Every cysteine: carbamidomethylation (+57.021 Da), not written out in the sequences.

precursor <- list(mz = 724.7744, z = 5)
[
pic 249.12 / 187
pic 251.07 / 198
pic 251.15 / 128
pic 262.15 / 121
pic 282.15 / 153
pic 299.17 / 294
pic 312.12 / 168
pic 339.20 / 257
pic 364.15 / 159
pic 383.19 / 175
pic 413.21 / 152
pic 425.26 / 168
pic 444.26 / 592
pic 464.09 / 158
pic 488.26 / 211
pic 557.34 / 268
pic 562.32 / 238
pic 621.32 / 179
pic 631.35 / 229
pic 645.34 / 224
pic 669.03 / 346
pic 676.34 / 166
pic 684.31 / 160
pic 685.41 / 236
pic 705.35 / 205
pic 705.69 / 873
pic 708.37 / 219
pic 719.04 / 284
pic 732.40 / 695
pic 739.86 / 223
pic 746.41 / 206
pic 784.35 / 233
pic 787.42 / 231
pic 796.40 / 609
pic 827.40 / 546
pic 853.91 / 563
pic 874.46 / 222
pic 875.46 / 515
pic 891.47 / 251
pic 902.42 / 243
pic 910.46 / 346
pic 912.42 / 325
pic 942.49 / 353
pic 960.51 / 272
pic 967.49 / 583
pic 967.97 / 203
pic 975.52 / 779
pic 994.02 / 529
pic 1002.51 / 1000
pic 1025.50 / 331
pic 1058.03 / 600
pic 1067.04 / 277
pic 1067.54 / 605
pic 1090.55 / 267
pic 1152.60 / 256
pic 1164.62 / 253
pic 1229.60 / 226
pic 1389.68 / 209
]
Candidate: KMALIQMGSVEEAVQALIDLHNHDLGENHHLR selected as M+1 90%
Formula: C155H252N48O48S2; Calculated mass: 3617.8195 Da; Intensity explained: 42%; Protein match: Polypyrimidine tract-binding protein 1 (PTBP1, P26599); Protein positions: 518-549; Organism: Homo sapiens; Precursor neutral mass: 3618.836 Da (M+1 peak)
Peak assignments:
int. LH	251.15
int. AVQ	299.17
y3	425.26
b4	444.26
y8^2	488.26
b5	557.34
y4	562.32
b6	685.41
y12^2	739.86
y13^2	796.40
y14^2	853.91
b17-H2O^2	891.47
y15^2	910.46
b9-H2O	942.49
b9	960.51
y8	975.52
y17-NH3^2	994.02
y17^2	1002.51
y18-NH3^2	1058.03
y9	1090.55

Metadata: Organism of origin: Homo sapiens. The sample: material: colon mucosa biopsy; clinical group: rheumatoid arthritis, gastrointestinal healthy; method: label-free LC-MS/MS, Q Exactive Plus, positive DDA. Proteolysis was carried out with trypsin. Precursors were fragmented using HCD.